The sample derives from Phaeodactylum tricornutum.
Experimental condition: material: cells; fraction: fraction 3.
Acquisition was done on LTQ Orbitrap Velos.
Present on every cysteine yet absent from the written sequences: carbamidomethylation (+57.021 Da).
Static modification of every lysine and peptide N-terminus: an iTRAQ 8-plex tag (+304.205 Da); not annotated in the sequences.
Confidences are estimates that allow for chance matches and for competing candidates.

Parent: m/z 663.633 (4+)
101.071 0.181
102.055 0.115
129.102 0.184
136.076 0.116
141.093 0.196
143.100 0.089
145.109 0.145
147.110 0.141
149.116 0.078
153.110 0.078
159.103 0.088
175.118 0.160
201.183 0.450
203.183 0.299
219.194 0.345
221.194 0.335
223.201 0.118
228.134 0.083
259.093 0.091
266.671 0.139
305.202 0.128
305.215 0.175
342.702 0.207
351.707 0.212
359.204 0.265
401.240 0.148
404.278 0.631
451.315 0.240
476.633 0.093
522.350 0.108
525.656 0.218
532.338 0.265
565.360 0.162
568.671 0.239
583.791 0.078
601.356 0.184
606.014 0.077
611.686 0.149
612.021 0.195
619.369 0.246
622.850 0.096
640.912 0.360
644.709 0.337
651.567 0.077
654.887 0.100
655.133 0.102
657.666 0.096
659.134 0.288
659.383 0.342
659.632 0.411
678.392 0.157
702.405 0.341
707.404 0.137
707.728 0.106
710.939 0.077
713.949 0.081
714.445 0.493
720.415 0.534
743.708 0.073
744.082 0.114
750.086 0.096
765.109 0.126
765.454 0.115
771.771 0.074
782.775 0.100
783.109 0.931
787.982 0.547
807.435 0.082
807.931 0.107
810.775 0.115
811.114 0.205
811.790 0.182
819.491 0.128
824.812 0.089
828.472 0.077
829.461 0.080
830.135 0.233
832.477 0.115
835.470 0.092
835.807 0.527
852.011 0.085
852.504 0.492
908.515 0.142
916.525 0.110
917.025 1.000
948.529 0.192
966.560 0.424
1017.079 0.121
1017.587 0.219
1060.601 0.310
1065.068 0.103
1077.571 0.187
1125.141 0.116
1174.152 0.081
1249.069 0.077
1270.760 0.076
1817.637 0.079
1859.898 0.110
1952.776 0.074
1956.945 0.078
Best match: VQSTVEEFFGKKPSR
Confidence in the match: firm
PTMs: only the fixed ones; Observed mass: 2650.503 Da; Order not shown by the fragments: G10-K12, P13-S14
Assignments:
imm. Q	101.071
imm. E	102.055
y1	175.118
int. EE	259.093
tag ion	305.215
y3	359.204
b1	404.278
y7 3+	476.633
y8 3+	525.656
b2	532.338
y9 3+	568.671
b3-H2O	601.356
y10 3+	611.686
y10 3+ 13C	612.021
b3	619.369
y6 2+	640.912
y11 3+	644.709
precursor-H2O 4+	659.134
precursor-NH3 4+	659.383
precursor-NH3 4+ 13C	659.632
y12 3+	678.392
b4-H2O	702.405
y13 3+	707.404
y13 3+ 13C	707.728
y7 2+	714.445
b4	720.415
y14 3+	750.086
b12 3+	765.109
b12 3+ 13C	765.454
y8 2+	787.982
b5	819.491
y9 2+	852.504
y10-NH3 2+	908.515
y10 2+	917.025
b6	948.529
y11 2+	966.560
y12 2+	1017.079
y12 2+ 13C	1017.587
y13 2+	1060.601
b7	1077.571